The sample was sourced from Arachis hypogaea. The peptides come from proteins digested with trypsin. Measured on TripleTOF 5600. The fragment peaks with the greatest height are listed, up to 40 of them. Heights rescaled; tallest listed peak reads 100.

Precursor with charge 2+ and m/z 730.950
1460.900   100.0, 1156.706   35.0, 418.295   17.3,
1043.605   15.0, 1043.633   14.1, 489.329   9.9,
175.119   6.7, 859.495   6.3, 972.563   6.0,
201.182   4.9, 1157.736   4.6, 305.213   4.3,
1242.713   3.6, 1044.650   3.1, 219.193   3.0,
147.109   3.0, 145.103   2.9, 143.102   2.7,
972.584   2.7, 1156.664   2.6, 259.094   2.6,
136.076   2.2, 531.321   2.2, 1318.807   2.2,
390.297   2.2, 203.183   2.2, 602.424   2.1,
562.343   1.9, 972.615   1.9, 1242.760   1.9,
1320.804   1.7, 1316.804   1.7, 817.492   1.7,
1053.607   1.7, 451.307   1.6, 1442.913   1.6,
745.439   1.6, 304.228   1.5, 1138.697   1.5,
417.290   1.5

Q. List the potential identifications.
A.
#1 (+304.21)-LAINTIGSLVR, probability 99%

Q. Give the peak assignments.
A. precursor+ (1460.900) | b1+ (418.295) | y10+ (1043.633) | b2+ (489.329) | y1+ (175.119) | y8+ (859.495) | intact tag (305.213) | y9+ (972.584) | y5+ (531.321) | a1+ (390.297) | b3+ (602.424) | b5+ (817.492) | y7+ (745.439)

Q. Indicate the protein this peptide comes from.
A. Geranylgeranyl diphosphate reductase, chloroplastic (Ahy_A01g000099, A0A445EJB4), residues 441 to 451 (shared; other genes: 1).

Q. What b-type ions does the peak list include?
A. b1, b2, b3 and b5.